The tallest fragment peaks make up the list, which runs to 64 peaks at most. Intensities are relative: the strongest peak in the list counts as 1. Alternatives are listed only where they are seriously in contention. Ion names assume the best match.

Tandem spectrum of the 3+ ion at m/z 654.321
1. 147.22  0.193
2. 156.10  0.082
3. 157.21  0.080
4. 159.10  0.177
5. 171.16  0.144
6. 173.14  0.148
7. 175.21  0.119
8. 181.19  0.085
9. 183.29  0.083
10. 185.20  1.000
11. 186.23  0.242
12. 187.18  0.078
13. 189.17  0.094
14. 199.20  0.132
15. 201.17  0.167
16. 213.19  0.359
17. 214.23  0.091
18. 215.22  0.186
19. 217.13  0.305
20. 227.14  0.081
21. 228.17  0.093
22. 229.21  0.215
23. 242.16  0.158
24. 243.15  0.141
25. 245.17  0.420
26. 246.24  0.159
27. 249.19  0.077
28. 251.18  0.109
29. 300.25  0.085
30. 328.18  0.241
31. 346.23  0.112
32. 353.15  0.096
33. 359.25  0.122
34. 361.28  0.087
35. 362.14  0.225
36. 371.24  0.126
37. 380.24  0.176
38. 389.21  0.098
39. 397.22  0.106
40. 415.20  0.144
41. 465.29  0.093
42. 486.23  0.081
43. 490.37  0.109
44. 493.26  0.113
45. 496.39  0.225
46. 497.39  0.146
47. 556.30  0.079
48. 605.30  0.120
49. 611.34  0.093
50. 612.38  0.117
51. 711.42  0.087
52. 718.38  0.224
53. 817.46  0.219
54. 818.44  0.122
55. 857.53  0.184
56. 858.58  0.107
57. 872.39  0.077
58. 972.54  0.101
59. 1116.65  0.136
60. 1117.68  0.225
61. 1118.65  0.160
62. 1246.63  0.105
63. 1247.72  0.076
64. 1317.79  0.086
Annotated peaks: {"y1 +K": 147.22, "y2 +V": 246.24, "y3 +L": 359.25, "y4 +H": 496.39, "y5 +D": 611.34, "y7 +FV": 857.53, "y8 +D": 972.54, "y10 +GS": 1116.65, "b2 +VL": 213.19, "b3 +D": 328.18, "y2-18": 228.17, "b10-18^2": 486.23, "a2": 185.20, "a3": 300.25, "y2-17 or b4^2": 229.21, "y15^2 or a8": 817.46}
Peptide: VLDETSAEGSDFVDHLVK [very strong]
Modifications: none | From protein: Apolipophorins (LOC408961, A0A7M7SQ18) | Protein's organism: Apis mellifera | Termini: one end was not made by the enzyme | Order taken from the database: V1-L2, E4-E8, G9-S10, F12-V13

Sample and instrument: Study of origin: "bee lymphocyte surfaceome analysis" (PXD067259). Origin (species): Apis mellifera. Hemolymph hemocytes pelleted, washed with EDTA-DPBS or EDTA-ABC, cell-surface shaving with trypsin 1 h at 37°C, supernatant further digested 16 h, Omix tip cleanup; nano LC (uPAC column) on Orbitrap Exploris 240, 60 min DDA shotgun. Conditions of this sample: material: hemocytes; extract: cell-surface tryptic shaving peptides. The proteins were cleaved with trypsin. Which instrument and fragmentation? Orbitrap Exploris 240 and HCD. Fragment tolerance: 0.5 m/z.